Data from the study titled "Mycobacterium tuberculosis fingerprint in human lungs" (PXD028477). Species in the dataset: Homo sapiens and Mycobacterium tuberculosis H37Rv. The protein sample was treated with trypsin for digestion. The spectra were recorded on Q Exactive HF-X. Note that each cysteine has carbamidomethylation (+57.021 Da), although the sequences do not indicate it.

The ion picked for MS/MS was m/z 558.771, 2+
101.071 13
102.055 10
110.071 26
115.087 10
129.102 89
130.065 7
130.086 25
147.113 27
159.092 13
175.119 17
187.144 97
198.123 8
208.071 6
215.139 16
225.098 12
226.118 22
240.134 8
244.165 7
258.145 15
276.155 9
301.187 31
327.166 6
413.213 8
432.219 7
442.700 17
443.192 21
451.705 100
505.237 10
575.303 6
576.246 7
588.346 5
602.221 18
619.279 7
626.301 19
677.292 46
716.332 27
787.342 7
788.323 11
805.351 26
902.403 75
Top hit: TLPQTCDGPK
ID confidence: confident, 99%
Competing matches: none
Modified residues: only the fixed ones
Chemical formula: C46H77N13O17S
Calculated mass: 1115.5281 Da
Matched intensity: 75%
Protein: Alpha-2-macroglobulin (A2M, Q7SIH1)
Organism: Bos taurus
Measured neutral mass: 1115.527 Da
Termini: one end was not made by the enzyme
Residues whose order the peaks leave open: T1-L2, C6-D7
Fragment matches:
101.071 13 immonium Q
102.055 10 ?
110.071 26 ?
115.087 10 ?
129.102 89 y1-H2O
130.065 7 ?
130.086 25 y1-NH3
147.113 27 y1
159.092 13 ?
175.119 17 ?
187.144 97 a2
198.123 8 internal PQ-CO
208.071 6 ?
215.139 16 b2
225.098 12 ?
226.118 22 internal PQ
240.134 8 ?
244.165 7 y2
258.145 15 ?
276.155 9 ?
301.187 31 y3
327.166 6 internal PQT
413.213 8 ?
432.219 7 ?
442.700 17 y8-H2O 2+
443.192 21 y8-NH3 2+
451.705 100 y8 2+
505.237 10 ?
575.303 6 ?
576.246 7 y5
588.346 5 ?
602.221 18 internal PQTCD
619.279 7 ?
626.301 19 ?
677.292 46 y6
716.332 27 ?
787.342 7 y7-H2O
788.323 11 y7-NH3
805.351 26 y7
902.403 75 y8